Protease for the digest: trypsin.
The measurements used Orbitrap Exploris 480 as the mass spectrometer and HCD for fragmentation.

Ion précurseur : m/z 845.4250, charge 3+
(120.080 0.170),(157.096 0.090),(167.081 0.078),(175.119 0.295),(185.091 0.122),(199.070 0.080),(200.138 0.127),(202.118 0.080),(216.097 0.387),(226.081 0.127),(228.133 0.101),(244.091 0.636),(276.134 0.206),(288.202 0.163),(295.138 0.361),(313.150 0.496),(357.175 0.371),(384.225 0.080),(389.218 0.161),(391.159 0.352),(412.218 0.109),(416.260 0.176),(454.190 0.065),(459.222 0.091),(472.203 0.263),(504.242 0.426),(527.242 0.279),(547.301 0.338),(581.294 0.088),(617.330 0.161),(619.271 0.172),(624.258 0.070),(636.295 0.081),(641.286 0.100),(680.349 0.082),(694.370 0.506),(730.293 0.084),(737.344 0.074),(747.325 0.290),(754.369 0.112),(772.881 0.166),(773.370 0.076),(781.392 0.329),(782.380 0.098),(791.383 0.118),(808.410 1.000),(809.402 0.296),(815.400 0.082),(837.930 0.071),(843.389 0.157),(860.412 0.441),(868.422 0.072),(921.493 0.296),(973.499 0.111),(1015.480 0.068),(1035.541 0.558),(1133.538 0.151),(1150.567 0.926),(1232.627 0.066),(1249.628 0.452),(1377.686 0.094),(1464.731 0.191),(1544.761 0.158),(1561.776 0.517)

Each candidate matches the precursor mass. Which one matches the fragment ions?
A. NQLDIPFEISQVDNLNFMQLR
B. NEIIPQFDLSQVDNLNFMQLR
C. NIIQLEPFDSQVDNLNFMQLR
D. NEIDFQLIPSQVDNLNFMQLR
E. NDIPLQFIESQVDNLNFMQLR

(D)

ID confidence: confident, 99%
Interpreted peaks:
808.410: y6
1150.567: y9
244.091: b2
1035.541: y8
1561.776: y13
694.370: y5
313.150: internal PSQ
1249.628: y10
860.412: b7
504.242: internal IDFQ
216.097: a2
357.175: b3
295.138: internal PSQ-H2O
391.159: internal DFQ
547.301: y4
781.392: y13^2+
921.493: y7
175.119: y1
747.325: b6
527.242: internal PSQVD
472.203: b4
276.134: internal FQ
1464.731: y12
416.260: y3
619.271: b5
120.080: immonium F
772.881: y13-NH3^2+
288.202: y2
389.218: internal FQL
1544.761: y13-NH3
843.389: b7-NH3
1133.538: y9-NH3
226.081: b2-H2O
200.138: internal QV-CO
185.091: internal PS
791.383: y6-NH3
973.499: b8
412.218: internal PSQV
228.133: internal QV
641.286: internal PSQVDN
1377.686: y11
157.096: internal PS-CO
730.293: b6-NH3
680.349: y11-H2O^2+
167.081: internal PS-H2O
837.930: y14^2+
454.190: b4-H2O